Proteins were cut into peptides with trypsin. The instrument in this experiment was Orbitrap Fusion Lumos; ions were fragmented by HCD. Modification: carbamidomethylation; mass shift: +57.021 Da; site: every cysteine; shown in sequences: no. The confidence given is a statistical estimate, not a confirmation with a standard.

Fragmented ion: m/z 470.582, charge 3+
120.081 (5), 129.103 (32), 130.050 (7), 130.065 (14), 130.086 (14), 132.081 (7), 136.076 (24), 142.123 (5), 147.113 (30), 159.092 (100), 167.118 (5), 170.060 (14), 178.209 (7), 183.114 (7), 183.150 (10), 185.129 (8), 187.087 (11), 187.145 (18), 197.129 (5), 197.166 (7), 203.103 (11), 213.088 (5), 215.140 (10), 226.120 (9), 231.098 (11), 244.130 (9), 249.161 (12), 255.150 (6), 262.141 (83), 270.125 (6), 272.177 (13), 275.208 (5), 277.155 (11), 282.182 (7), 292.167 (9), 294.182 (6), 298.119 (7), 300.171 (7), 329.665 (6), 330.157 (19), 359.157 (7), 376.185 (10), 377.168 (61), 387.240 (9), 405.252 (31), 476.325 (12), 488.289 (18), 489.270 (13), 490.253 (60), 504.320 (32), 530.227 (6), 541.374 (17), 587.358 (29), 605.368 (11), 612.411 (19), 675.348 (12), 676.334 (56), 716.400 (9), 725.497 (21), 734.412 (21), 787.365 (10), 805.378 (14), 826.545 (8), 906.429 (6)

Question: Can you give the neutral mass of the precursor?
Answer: M = (m/z − 1.00728) × 3 = 1408.724 Da.

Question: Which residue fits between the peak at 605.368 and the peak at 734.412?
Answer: The separation is 129.044, consistent with glutamate (E) at residue mass 129.043.

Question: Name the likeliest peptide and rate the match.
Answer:
1) KYLVTEWLN[Deamidated]DK (99%)

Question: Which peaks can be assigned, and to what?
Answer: imm W 159.09, y2 262.14, y3 377.17, y4 490.25, y5 676.33, y1-18 129.10, b4 504.32, b3 405.25, y1 147.11, b5-18 587.36, imm Y 136.08, b6 734.41, y5-17^2+ 330.16, y6 805.38, y1-17 130.09, internal WL-28 272.18, a4 476.33, internal YL-28 249.16, b5 605.37, internal YL 277.16, internal TE 231.10, internal TE-28 203.10, y6-18 787.37, b2 292.17, y2-18 244.13, b6-18 716.40, b3-18 387.24, internal WL 300.17, y3-18 359.16, b5-18^2+ 294.18, y7 906.43, internal WLN[Deamidated]D 530.23, y5-18^2+ 329.67, internal TE-18 213.09

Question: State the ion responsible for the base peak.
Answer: At m/z 159.092: imm W, corresponding to the immonium ion of tryptophan.

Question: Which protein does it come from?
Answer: Histone-lysine N-methyltransferase SETD5 (SETD5, Q9C0A6), residues 701 to 711.

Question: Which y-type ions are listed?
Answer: y1, y2, y3, y4, y5, y6 and y7.